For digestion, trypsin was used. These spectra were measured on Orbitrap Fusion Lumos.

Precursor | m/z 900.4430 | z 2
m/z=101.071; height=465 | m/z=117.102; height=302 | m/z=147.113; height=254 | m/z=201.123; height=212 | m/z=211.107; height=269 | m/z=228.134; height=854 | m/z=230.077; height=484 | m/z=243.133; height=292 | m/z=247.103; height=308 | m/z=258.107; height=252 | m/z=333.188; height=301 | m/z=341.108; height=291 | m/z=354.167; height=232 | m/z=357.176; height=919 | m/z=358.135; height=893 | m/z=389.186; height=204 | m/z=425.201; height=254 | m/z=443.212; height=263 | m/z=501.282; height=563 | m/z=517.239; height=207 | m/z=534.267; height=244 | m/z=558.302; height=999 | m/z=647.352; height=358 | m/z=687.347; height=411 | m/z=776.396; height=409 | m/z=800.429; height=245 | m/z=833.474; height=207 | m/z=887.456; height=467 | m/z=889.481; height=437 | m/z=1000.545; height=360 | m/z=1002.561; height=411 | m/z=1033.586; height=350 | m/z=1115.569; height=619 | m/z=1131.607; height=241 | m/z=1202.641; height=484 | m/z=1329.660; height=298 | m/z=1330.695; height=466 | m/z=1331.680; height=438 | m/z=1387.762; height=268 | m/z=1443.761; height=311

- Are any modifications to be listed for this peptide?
  No, none.

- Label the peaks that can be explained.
  147.11 y1 +K
333.19 y2 +W
501.28 y4 +PA
558.30 y5 +G
687.35 y6 +E
800.43 y7 +L
887.46 y8 +S
1000.55 y9 +L
1115.57 y10 +D
1329.66 y12 +DV
230.08 b2 +DN
358.14 b3 +Q
341.11 b3-NH3
443.21 int IDVD
101.07 imm(Q)

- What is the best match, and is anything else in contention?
  DNQIDVDLSLEGPAWK
Estimated probability: 99%
Probable second peptide in the scan: VQELEAELLELQQMK/2 at m/z 900.98, with b2 228.13, b3 357.18, y4 534.27, y5 647.35, y6 776.40, y7 889.48, y8 1002.56, y9 1131.61, y10 1202.64, y11 1331.68